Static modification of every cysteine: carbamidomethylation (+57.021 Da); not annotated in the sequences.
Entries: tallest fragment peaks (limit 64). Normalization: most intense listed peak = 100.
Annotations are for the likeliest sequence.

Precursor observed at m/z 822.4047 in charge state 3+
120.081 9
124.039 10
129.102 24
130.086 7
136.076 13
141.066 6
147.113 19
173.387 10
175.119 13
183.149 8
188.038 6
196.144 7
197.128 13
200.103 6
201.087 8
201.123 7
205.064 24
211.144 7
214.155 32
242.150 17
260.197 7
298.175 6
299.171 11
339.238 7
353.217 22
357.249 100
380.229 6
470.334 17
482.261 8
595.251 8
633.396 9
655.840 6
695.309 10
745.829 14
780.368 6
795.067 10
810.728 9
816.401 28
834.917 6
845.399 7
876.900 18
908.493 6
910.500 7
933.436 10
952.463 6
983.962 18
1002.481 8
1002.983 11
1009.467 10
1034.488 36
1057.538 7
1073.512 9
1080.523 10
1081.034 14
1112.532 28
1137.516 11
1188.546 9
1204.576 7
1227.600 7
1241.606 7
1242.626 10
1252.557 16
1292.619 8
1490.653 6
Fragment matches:
- y1+ +R, 175.119
- y5+, 595.251
- y9+, 1009.467
- y10+ +Q, 1137.516
- y11+ +D, 1252.557
- y12++ +H, 695.309
- y13+ +T, 1490.653
- y13++, 745.829
- y15++ +YV, 876.900
- y16++ +L, 933.436
- y17++ +T, 983.962
- y18++ +T, 1034.488
- y20++ +GV, 1112.532
- b2+ +QL, 242.150
- b3+ +G, 299.171
- y11-CH4SO+, 1188.546
- y18-CH4SO++, 1002.481
- b4-H2O+, 380.229
- b5-NH3+, 482.261
- b12-H2O++, 655.840
- b15-H2O++, 834.917
- a2+, 214.155
- p-H2O+++, 816.401
- Y immonium, 136.076
- y18-CH4SO++ iso1, 1002.983
Peptide candidates: {"QLGVTTLYVTHDQTEALTM[+15.9949]GDR": "confident"}
PTMs: oxidation on M19; Theoretical neutral mass: 2464.1904 Da

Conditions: The proteins had been digested by trypsin. The peptide ions were fragmented by HCD; the mass spectrometer was Orbitrap Fusion.